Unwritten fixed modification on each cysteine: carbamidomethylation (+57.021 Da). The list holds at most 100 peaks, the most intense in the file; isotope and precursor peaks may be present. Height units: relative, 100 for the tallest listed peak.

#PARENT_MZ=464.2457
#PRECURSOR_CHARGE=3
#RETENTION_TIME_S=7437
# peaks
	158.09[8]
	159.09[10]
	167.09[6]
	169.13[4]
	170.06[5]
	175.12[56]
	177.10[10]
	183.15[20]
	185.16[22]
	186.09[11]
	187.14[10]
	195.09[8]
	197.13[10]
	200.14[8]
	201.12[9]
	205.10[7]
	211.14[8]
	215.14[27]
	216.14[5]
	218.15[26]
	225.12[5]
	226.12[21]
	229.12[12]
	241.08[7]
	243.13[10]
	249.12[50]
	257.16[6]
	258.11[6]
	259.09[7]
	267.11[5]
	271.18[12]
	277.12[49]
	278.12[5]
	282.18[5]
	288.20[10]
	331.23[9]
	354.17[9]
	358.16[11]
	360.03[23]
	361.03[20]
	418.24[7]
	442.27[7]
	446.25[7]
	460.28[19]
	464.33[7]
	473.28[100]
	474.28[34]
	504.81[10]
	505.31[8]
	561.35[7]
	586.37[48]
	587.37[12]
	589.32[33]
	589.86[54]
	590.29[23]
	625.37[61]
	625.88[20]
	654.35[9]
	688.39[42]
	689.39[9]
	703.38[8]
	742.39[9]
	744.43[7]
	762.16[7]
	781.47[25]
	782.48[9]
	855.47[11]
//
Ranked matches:
- FELEQGTLGQIR	90%
PTMs: none
Monoisotopic mass: 1389.7252 Da
Bonds covered: 6 of 11
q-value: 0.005
Taxon: Pseudomonas aeruginosa
Peak annotations: y1 at 175.12; y2 at 288.20; y4 at 473.28; y5 at 586.37; y7 at 744.43; b2 at 277.12; y1-17 at 158.09; y2-17 at 271.18; y8-17 at 855.47; a2 at 249.12; b2 isotope at 278.12; y4 isotope at 474.28; y5 isotope at 587.37

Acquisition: Sampled organism(s): Pseudomonas aeruginosa PAO1. Experimental condition: material: cells; medium: M9 minimal medium; time: 16 h (mid-log phase). Digestion was done with trypsin. The instrument was Q Exactive.